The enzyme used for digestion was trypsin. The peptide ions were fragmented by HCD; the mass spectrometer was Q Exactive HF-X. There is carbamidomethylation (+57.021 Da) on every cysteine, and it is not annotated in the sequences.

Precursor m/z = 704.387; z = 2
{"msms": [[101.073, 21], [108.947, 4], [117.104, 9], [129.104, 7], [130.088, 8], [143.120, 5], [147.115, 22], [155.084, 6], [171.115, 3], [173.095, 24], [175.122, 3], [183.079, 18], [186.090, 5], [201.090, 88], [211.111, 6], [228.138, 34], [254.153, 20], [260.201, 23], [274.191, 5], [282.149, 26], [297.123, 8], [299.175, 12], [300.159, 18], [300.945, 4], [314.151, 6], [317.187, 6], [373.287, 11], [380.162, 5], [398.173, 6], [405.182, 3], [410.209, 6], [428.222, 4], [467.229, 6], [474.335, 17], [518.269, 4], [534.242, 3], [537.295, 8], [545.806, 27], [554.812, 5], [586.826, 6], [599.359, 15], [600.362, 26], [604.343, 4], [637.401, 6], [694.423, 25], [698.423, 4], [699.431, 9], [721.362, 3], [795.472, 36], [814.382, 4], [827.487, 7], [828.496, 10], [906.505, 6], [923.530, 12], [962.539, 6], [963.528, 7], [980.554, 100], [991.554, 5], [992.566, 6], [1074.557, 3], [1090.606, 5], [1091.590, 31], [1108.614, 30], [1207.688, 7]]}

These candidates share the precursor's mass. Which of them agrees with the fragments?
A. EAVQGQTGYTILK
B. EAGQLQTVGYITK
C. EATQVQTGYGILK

Answer A: EAVQGQTGYTILK.

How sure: 0.99
Peak identities: 147.115: y1, 260.201: y2, 373.287: y3, 474.335: y4, 637.401: y5, 694.423: y6, 795.472: y7, 923.530: y8, 980.554: y9, 1108.614: y10, 554.812: y10++, 1207.688: y11, 604.343: y11++, 201.090: b2, 300.159: b3, 428.222: b4, 129.104: y1-H2O, 130.088: y1-NH3, 906.505: y8-NH3, 962.539: y9-H2O, 963.528: y9-NH3, 1090.606: y10-H2O, 1091.590: y10-NH3, 545.806: y10-H2O++, 183.079: b2-H2O, 282.149: b3-H2O, 410.209: b4-H2O, 467.229: b5-H2O, 173.095: a2, 143.120: int AV-CO, 171.115: int AV, 186.090: int QG, 228.138: int VQ, 299.175: int AVQ, 314.151: int QGQ, 101.073: immonium Q